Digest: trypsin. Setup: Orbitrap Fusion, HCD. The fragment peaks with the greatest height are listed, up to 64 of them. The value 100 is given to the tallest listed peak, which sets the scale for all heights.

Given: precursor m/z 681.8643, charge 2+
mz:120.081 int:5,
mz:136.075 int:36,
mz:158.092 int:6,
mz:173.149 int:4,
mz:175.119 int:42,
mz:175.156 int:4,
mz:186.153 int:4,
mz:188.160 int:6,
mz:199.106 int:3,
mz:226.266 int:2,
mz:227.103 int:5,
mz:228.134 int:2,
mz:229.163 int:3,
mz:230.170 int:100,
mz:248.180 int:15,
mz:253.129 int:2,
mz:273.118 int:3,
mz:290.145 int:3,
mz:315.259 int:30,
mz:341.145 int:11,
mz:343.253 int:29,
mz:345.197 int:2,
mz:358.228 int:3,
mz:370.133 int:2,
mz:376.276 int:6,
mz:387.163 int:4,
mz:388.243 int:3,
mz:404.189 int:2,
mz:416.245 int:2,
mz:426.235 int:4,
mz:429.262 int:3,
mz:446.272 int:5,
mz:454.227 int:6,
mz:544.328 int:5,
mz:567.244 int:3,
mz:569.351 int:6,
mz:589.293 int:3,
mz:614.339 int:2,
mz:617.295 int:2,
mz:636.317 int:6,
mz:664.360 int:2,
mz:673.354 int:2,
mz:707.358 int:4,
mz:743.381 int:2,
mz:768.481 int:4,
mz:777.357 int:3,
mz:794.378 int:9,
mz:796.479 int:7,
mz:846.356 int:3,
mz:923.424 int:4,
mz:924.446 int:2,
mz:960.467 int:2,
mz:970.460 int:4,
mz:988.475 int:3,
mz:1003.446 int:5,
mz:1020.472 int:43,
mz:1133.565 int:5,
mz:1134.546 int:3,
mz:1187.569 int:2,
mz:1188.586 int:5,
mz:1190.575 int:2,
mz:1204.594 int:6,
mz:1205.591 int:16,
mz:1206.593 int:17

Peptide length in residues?
9 amino acid residues.

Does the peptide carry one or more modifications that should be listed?
Reportable modification: yes; a TMT 6/10/11-plex tag on the N-terminus.

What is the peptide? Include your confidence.
(+229.16)-LPENLYNDR (confident, 99%)

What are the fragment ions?
230.170: whole tag
1020.472: y8
175.119: y1
136.075: imm. Y
315.259: a1
343.253: b1
341.145: int(PEN)
794.378: y6
796.479: b5
454.227: int(PENL)
158.092: y1-NH3
569.351: b3
1188.586: b8
1003.446: y8-NH3
227.103: int(PE)
387.163: y3-NH3
768.481: a5
923.424: y7
273.118: y2-NH3
199.106: int(PE-CO)
567.244: y4
290.145: y2
777.357: y6-NH3
617.295: int(PENLY)
404.189: y3
673.354: prec-NH3 2+
228.134: int(NL)